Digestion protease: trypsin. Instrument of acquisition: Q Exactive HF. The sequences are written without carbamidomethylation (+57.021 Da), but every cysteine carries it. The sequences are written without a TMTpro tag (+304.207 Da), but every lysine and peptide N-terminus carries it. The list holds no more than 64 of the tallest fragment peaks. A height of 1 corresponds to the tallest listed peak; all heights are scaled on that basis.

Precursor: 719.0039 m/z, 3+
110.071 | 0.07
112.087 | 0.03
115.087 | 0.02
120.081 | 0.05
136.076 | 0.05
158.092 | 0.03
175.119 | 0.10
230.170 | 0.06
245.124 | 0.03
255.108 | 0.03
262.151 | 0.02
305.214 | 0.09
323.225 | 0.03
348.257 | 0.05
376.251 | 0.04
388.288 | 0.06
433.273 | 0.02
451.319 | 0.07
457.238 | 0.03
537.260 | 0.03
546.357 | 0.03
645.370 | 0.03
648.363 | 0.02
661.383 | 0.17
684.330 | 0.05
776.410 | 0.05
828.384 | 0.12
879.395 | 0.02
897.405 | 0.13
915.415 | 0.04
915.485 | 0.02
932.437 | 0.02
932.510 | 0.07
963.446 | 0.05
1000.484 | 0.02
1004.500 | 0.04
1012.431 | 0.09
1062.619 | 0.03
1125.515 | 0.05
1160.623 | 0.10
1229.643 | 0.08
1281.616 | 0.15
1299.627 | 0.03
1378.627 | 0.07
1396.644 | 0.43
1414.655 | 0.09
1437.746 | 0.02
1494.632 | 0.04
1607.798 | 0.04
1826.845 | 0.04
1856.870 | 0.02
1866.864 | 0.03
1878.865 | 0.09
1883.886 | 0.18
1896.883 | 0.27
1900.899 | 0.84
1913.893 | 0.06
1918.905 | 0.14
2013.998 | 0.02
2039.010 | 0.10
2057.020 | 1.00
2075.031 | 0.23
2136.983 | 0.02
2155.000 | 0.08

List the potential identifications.
AGLDDRLDS(+79.97)GSFSSTSR
Confidence in the match: almost certain, 98%

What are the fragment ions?
112.087 imm R-NH3
120.081 imm F
158.092 y1-NH3
175.119 y1
245.124 y2-NH3
262.151 y2
305.214 whole tag
348.257 a1
376.251 b1
433.273 b2
537.260 y5
546.357 b3
661.383 b4
684.330 y6
776.410 b5
828.384 y8
897.405 y9-H3PO4
915.485 b6-NH3
932.510 b6
1012.431 y10-H3PO4
1125.515 y11-H3PO4
1160.623 b8
1229.643 b9-H3PO4
1281.616 y12-H3PO4
1396.644 y13-H3PO4
1494.632 y13
1607.798 b13-H3PO4
2155.000 p

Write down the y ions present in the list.
y1, y2, y5, y6, y8 and y13.